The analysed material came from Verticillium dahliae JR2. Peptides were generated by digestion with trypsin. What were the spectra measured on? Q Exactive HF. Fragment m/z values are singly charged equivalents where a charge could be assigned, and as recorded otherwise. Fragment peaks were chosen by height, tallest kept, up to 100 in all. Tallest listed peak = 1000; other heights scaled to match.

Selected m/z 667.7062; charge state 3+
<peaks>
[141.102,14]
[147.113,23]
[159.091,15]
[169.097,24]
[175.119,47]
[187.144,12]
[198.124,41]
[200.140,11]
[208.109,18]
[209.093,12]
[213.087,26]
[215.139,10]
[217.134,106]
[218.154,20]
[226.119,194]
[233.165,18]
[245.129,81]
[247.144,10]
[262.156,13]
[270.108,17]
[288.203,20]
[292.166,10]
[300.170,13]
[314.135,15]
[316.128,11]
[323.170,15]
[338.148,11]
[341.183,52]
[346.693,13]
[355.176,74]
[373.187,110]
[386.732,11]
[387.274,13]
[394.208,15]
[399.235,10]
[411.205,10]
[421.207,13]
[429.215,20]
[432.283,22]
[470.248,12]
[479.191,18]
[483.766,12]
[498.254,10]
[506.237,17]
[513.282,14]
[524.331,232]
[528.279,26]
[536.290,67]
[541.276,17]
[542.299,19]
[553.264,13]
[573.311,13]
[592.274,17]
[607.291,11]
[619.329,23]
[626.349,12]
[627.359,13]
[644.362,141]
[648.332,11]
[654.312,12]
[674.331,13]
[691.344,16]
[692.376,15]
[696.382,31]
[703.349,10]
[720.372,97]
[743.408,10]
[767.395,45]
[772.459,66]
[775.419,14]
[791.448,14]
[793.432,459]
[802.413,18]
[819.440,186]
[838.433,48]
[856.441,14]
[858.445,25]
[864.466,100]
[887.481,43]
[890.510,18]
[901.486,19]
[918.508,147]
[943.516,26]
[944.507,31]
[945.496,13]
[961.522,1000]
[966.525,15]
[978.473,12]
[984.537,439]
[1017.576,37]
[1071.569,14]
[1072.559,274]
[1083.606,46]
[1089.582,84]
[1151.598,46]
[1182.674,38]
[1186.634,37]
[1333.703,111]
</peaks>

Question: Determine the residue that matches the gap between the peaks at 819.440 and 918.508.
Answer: The spacing comes out at 99.068. That corresponds to valine (V), residue mass 99.068.

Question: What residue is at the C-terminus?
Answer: Lysine [K].

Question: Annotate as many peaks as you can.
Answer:
147.113 → y1
159.091 → Imm-W
200.140 → y2-H2O
292.166 → b2
314.135 → int PDT
341.183 → int PDK
386.732 → y7^2+
411.205 → int EWL-H2O
421.207 → b3
429.215 → int EWL
432.283 → y4
479.191 → int YEW
483.766 → y9-H2O^2+
498.254 → int PDTLA
528.279 → int EWLV
553.264 → int PDKPD
592.274 → int YEWL
607.291 → b4
626.349 → y6-H2O
644.362 → y6
654.312 → int PDKPDT
692.376 → a5
703.349 → b5-NH3
720.372 → b5
772.459 → y7
791.448 → a6
802.413 → b6-NH3
819.440 → b6
887.481 → y8
890.510 → a7
901.486 → b7-NH3
918.508 → b7
966.525 → y9-H2O
984.537 → y9
1017.576 → b8
1083.606 → y10
1182.674 → y11

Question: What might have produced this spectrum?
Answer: KYEWLVVVPDKPDTLAK
Estimated probability: 0.99